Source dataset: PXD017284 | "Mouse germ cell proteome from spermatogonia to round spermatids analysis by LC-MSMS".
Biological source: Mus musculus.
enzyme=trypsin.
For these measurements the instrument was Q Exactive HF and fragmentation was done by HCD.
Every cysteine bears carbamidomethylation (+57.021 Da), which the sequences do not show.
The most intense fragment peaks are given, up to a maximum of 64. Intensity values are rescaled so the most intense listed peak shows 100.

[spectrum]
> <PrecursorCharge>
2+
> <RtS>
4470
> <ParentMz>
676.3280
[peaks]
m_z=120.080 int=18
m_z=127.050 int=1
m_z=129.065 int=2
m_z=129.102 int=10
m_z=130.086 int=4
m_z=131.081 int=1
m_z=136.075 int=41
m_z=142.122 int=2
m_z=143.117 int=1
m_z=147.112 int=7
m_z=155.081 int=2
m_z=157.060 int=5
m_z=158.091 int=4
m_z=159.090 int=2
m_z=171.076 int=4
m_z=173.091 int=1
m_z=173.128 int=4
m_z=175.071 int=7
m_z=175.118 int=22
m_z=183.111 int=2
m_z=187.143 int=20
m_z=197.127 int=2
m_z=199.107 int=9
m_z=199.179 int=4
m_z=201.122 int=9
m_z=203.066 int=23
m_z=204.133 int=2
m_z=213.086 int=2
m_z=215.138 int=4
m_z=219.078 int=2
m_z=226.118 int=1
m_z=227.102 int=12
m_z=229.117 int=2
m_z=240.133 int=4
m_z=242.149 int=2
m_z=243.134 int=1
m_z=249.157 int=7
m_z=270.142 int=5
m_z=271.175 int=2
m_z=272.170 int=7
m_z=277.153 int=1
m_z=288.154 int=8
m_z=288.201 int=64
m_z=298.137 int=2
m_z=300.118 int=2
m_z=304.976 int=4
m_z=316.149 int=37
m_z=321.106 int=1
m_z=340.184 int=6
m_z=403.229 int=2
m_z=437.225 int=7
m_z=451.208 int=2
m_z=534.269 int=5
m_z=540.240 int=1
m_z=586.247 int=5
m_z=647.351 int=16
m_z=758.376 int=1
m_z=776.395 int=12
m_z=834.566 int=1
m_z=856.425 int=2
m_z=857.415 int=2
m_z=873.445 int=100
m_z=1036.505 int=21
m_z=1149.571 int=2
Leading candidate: SDIYPELMDLR
Assignment confidence: 0.99
Modifications: none
Error: -5.5 ppm
Share of listed intensity explained: 76%
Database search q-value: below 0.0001
Source protein: Glycerophosphocholine phosphodiesterase GPCPD1 (Gpcpd1, Q8C0L9)
Species: Mus musculus
Order taken from the database: S1-D2
Fragment ions: 873.45 y7, 288.20 y2, 136.08 immonium Y, 316.15 b3, 203.07 b2, 175.12 y1, 1036.51 y8, 647.35 y5, 227.10 int. PE, 776.40 y6, 199.11 int. PE-CO, 201.12 int. DI-CO, 288.15 a3, 437.23 y7^2+, 175.07 a2, 249.16 int. IY-CO, 340.18 int. PEL, 586.25 int. PELMD, 534.27 y4, 215.14 int. EL-CO, 158.09 y1-NH3, 403.23 y3, 271.18 y2-NH3, 856.43 y7-NH3, 229.12 int. DI, 298.14 b3-H2O, 277.15 int. IY, 243.13 int. EL, 758.38 y6-H2O